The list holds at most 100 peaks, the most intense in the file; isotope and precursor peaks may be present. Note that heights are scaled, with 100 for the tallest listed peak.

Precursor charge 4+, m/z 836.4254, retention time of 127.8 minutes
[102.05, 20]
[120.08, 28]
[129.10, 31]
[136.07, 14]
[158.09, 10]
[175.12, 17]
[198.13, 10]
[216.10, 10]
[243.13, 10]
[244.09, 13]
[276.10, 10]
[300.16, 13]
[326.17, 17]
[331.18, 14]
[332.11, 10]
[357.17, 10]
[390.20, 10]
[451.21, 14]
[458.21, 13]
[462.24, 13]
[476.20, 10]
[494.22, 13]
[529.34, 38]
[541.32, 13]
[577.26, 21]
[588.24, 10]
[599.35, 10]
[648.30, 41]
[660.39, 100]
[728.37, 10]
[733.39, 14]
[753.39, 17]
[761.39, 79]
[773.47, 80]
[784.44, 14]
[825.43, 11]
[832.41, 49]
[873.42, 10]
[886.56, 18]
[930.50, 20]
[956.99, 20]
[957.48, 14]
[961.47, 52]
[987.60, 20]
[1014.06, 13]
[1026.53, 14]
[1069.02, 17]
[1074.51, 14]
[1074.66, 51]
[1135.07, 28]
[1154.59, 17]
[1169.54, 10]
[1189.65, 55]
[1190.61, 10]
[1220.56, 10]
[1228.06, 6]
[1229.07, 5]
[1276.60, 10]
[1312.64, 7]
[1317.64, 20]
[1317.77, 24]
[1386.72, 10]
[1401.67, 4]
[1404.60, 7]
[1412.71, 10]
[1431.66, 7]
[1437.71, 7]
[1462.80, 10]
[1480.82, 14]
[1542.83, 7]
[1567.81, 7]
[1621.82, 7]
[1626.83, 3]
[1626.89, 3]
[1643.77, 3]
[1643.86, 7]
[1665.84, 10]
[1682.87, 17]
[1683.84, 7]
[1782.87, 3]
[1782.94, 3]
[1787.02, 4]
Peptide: KAFDDAIAELDQLTEDSYKDSTLIMQLLR (0.99)
Error: +0.7 ppm
Bonds covered: 21 of 28
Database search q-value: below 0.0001
Measured neutral mass: 3341.672 Da
What each peak is:
immonium F: 120.08
immonium Y: 136.07
y1-NH3: 158.09
y1: 175.12
int(EL): 243.13
int(EDS): 332.11
b4: 462.24
y4: 529.34
b5: 577.26
b6: 648.30
y5: 660.39
a7: 733.39
b7: 761.39
y6: 773.47
y13²⁺: 784.44
b8: 832.41
y7: 886.56
y16²⁺: 956.99
b9: 961.47
y8: 987.60
b19-NH3²⁺: 1069.02
y9: 1074.66
y19²⁺: 1135.07
b21-H2O²⁺: 1169.54
y10: 1189.65
b22-NH3²⁺: 1220.56
b23-H2O²⁺: 1276.60
b12: 1317.64
y11: 1317.77
b13-H2O: 1412.71
y12-H2O: 1462.80
y12: 1480.82
b15-NH3: 1643.77
y14-NH3: 1665.84
y14: 1682.87

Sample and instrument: Taxonomy: Cyprinus carpio. Sample details: material: skin mucus; treatment: Ichthyophthirius multifiliis exposure by cohabitation; time: 9 days post-exposure; group: exposed 9 days. The proteins had been digested by trypsin. The mass spectrometer was TripleTOF 5600.